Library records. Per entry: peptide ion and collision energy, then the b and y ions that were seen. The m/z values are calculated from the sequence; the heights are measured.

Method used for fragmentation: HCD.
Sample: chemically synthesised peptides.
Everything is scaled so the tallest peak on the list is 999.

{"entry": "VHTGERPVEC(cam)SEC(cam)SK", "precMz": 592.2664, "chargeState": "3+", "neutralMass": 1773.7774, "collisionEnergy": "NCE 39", "m_z": [237.135, 769.832, 234.145, 394.175, 147.113, 719.308, 1095.445, 610.250, 899.323, 626.276, 338.182, 523.218, 626.791, 524.246, 548.226, 583.275, 691.312], "I": [999, 500, 390, 290, 260, 230, 140, 100, 80, 70, 60, 60, 30, 20, 20, 20, 20], "annotation": ["b2", "y13^2+", "y2", "y3", "y1", "y12^2+", "y9", "y5", "y7", "y10^2+", "b3", "y4", "b11^2+", "b5", "y9^2+", "b10^2+", "b12^2+"]}

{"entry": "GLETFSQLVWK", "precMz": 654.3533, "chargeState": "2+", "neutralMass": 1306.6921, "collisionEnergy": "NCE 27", "m_z": [333.192, 171.113, 760.435, 1008.551, 907.504, 432.261, 147.113, 1137.594, 300.155, 401.203, 545.345, 876.446, 975.515, 673.403, 454.255, 1161.594, 635.304, 548.271], "I": [999, 589, 509, 470, 370, 320, 300, 240, 170, 130, 120, 100, 80, 70, 50, 50, 40, 30], "annotation": ["y2", "b2", "y6", "y8", "y7", "y3", "y1", "y9", "b3", "b4", "y4", "b8", "b9", "y5", "y7^2+", "b10", "b6", "b5"]}

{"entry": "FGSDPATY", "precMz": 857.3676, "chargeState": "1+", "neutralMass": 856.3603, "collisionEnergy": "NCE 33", "m_z": [451.219, 283.129, 407.156, 575.246, 676.294, 205.097, 292.129, 504.209, 182.081, 354.166, 566.246], "I": [999, 769, 639, 350, 250, 210, 160, 130, 110, 100, 50], "annotation": ["y4", "y2", "b4", "b6", "b7", "b2", "b3", "b5", "y1", "y3", "y5"]}

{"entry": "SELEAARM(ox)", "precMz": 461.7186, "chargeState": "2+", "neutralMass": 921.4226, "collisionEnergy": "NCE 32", "m_z": [217.082, 464.229, 593.271, 706.355, 393.191, 330.166, 322.154, 166.053, 353.681, 459.209, 757.384, 835.398], "I": [999, 739, 739, 629, 180, 80, 50, 30, 20, 20, 20, 10], "annotation": ["b2", "y4", "y5", "y6", "y3", "b3", "y2", "y1", "y6^2+", "b4", "b7", "y7"]}

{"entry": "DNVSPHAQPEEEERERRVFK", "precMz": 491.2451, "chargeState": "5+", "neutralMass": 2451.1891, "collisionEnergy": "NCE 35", "m_z": [230.077, 647.329, 535.278, 601.643, 147.113, 802.413, 459.913, 373.884, 679.680, 901.961, 330.870, 416.898, 689.365, 560.323, 577.964, 866.442, 353.230, 624.844, 708.691, 329.146, 495.801, 294.181, 753.887, 970.490, 197.128, 275.179, 502.927], "I": [999, 833, 743, 743, 602, 435, 333, 282, 282, 192, 128, 115, 102, 90, 90, 90, 64, 64, 64, 51, 51, 38, 38, 38, 26, 26, 26], "annotation": ["b2", "y15^3+", "y12^3+", "y14^3+", "y1", "y12^2+", "y10^3+", "y8^3+", "y16^3+", "y14^2+", "y7^3+", "y9^3+", "y10^2+", "y8^2+", "y13^3+", "y13^2+", "y5^2+", "y9^2+", "y17^3+", "b3", "y7^2+", "y2", "y11^2+", "y15^2+", "y3^2+", "y4^2+", "y11^3+"]}

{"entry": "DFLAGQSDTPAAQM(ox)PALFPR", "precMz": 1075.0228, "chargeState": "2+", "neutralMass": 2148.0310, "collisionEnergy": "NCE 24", "m_z": [1214.635, 272.172, 700.414, 419.240, 1517.742, 935.411, 376.187, 847.449, 1315.683, 632.304, 447.224, 975.508, 1046.545, 1430.710, 887.433, 1702.822, 263.103, 851.914, 719.336, 1449.631, 943.975, 532.324, 504.245, 823.404, 834.363, 1174.537, 1302.596, 1730.805, 1103.500, 1877.874, 607.821, 1117.582, 175.119, 1645.800, 1773.859, 603.361, 658.345, 1617.721, 759.375], "I": [999, 539, 529, 490, 350, 310, 280, 220, 200, 190, 180, 180, 170, 170, 160, 150, 140, 140, 120, 120, 110, 90, 80, 70, 70, 70, 70, 70, 60, 60, 50, 40, 30, 30, 30, 20, 20, 20, 10], "annotation": ["y11", "y2", "y6", "y3", "y14", "b9", "b3", "y7", "y12", "b6", "b4", "y8", "y9", "y13", "y17^2+", "y16", "b2", "y16^2+", "b7", "b14", "y18^2+", "y4", "b5", "y15^2+", "b8", "b12", "b13", "b17", "b11", "b18", "y11^2+", "y10", "y1", "y15", "y17", "y5", "y12^2+", "b16", "y14^2+"]}